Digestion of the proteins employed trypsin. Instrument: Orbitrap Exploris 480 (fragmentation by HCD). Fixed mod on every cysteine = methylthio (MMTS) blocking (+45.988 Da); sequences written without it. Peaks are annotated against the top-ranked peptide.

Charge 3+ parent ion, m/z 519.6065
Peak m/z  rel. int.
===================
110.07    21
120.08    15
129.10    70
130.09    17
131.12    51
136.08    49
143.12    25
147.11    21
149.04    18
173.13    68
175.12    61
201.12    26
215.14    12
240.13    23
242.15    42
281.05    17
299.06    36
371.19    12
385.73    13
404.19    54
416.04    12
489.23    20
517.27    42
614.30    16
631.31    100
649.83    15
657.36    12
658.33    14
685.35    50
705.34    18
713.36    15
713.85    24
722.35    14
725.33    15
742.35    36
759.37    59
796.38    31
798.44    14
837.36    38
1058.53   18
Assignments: {"175.12": "y1 +R", "404.19": "y3 +ND", "517.27": "y4 +L", "631.31": "y5 +N", "759.37": "y6 +Q", "1058.53": "y9 +DAL", "658.33": "y11²⁺ +EK", "722.35": "y12²⁺ +Q", "242.15": "b2 +LQ", "371.19": "b3 +E", "685.35": "b6 +KDA", "798.44": "b7 +L", "614.30": "y5-NH3", "742.35": "y6-NH3", "649.83": "y11-NH3²⁺", "713.36": "y12-H2O²⁺", "713.85": "y12-NH3²⁺", "657.36": "a6"}
Proposed peptides:
- LQEKDALQNLNDR (99%)
Modified residues: none; Calculated mass: 1555.7954 Da; Precursor error: +1.4 ppm; Share of listed intensity explained: 49%; Bonds covered: 10 of 12; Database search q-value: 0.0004; Order not fixed by the main ion series: D5-A6, N11-D12